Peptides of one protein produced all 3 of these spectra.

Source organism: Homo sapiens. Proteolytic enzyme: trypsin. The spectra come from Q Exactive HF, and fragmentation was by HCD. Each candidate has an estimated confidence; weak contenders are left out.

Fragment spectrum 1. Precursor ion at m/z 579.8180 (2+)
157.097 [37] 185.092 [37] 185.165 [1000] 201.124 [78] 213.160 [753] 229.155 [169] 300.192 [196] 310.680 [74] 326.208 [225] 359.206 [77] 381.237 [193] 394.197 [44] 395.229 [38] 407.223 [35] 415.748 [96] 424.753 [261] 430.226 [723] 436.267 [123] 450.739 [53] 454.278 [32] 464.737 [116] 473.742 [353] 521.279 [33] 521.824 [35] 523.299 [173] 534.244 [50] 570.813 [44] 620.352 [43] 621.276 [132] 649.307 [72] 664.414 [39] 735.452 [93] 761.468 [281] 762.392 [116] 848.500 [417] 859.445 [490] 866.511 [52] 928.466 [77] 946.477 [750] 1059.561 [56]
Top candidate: VLSPLRS(+79.97)PPL, probability 99%
Peaks accounted for: 157.097 is internal SP-CO, 185.092 is internal SP, 185.165 is a2, 201.124 is internal LS, 213.160 is b2, 229.155 is y2, 300.192 is b3, 326.208 is y3, 381.237 is y7-H3PO4^2, 395.229 is y4-H3PO4, 424.753 is y8-H3PO4^2, 430.226 is y7^2, 454.278 is internal SPLR, 464.737 is y8-H2O^2, 473.742 is y8^2, 521.279 is y9-H2O^2, 534.244 is internal PLRS(+79.97), 570.813 is parent-H2O^2, 649.307 is y5, 664.414 is y6-H3PO4, 735.452 is b7-H3PO4, 761.468 is y7-H3PO4, 762.392 is y6, 848.500 is y8-H3PO4, 859.445 is y7, 928.466 is y8-H2O, 946.477 is y8, 1059.561 is y9

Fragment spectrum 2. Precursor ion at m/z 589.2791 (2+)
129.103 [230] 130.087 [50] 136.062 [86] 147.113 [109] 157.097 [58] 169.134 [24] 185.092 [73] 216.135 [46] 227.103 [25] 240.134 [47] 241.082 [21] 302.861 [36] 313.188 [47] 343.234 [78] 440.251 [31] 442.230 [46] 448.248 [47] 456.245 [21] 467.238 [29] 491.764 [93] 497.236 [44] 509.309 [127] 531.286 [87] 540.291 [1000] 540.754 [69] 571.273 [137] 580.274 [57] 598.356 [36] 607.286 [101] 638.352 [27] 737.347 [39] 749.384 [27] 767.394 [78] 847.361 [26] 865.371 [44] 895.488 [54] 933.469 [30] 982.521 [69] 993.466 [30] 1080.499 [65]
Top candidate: PSKEEPS(+79.97)PVK, probability 99%
Peaks accounted for: 129.103 is y1-H2O, 130.087 is y1-NH3, 147.113 is y1, 157.097 is a2, 185.092 is b2, 216.135 is internal SK, 227.103 is internal EP, 313.188 is b3, 343.234 is y3, 442.230 is b4, 448.248 is y8-H3PO4^2, 467.238 is b9-H3PO4^2, 491.764 is y9-H3PO4^2, 497.236 is y8^2, 509.309 is y5-H3PO4, 540.291 is parent-H3PO4^2, 540.754 is y9^2, 571.273 is b5, 580.274 is parent-H2O^2, 607.286 is y5, 638.352 is y6-H3PO4, 737.347 is b7-H3PO4, 767.394 is y7-H3PO4, 847.361 is y7-H2O, 865.371 is y7, 895.488 is y8-H3PO4, 933.469 is b9-H3PO4, 982.521 is y9-H3PO4, 993.466 is y8, 1080.499 is y9

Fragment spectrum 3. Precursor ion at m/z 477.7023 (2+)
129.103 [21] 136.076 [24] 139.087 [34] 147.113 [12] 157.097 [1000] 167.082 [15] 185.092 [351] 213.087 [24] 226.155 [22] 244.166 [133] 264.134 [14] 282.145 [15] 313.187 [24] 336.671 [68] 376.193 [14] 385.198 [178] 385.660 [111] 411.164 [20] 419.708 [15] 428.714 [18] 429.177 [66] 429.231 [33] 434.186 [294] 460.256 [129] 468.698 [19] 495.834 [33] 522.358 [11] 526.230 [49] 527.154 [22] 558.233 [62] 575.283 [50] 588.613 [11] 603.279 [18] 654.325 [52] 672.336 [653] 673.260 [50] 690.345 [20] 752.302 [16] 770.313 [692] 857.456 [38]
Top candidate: SPPDFS(+79.97)PK, probability 99%
Peaks accounted for: 129.103 is y1-H2O, 147.113 is y1, 157.097 is a2, 167.082 is b2-H2O, 185.092 is b2, 213.087 is internal PD, 226.155 is y2-H2O, 244.166 is y2, 264.134 is b3-H2O, 282.145 is b3, 313.187 is y3-H3PO4, 336.671 is y6-H3PO4^2, 385.198 is y7-H3PO4^2, 385.660 is y6^2, 411.164 is y3, 428.714 is parent-H3PO4^2, 434.186 is y7^2, 460.256 is y4-H3PO4, 468.698 is parent-H2O^2, 526.230 is b5-H2O, 527.154 is internal PDFS(+79.97), 558.233 is y4, 575.283 is y5-H3PO4, 672.336 is y6-H3PO4, 673.260 is y5, 752.302 is y6-H2O, 770.313 is y6

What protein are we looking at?
Microtubule-associated protein 1B (MAP1B, P46821).